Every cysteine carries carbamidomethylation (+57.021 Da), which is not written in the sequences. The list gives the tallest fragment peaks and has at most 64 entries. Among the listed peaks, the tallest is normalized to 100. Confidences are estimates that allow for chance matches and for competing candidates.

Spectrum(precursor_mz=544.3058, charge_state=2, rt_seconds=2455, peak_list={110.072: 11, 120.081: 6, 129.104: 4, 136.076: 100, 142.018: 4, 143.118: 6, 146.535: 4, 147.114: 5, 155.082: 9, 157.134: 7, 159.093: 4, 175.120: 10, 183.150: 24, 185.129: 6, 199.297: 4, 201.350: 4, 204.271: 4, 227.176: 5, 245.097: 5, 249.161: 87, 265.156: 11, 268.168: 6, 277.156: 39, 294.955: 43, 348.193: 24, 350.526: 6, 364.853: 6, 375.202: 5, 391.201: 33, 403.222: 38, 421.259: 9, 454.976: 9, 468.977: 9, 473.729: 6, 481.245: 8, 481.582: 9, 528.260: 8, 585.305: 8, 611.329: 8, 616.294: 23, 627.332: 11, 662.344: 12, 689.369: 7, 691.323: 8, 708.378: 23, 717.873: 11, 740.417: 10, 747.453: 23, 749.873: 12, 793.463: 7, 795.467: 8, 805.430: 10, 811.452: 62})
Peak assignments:
- 147.114: y1
- 391.201: y3
- 528.260: y4
- 627.332: y5
- 740.417: y6
- 811.452: y7
- 277.156: b2
- 348.193: b3
- 129.104: y1-H2O
- 747.453: y7-CH4SO
- 249.161: a2
- 157.134: int(LA-CO)
- 185.129: int(LA)
- 245.097: int(PM[Oxidation])
- 421.259: int(AIVH)
- 110.072: H immonium
- 136.076: Y immonium
ID: YLAIVHPM[Oxidation]K
Confidence in the match: near certain
Mods: oxidation on M8; Molecular formula: C51H82N12O12S; Monoisotopic mass: 1086.5896 Da; Share of listed intensity explained: 54%; Species: Homo sapiens; Residues the ladder does not order: Y1-L2, P7-M8

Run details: The origin of the sample is Homo sapiens. Protein digestion was performed with trypsin. Fragmentation type: HCD.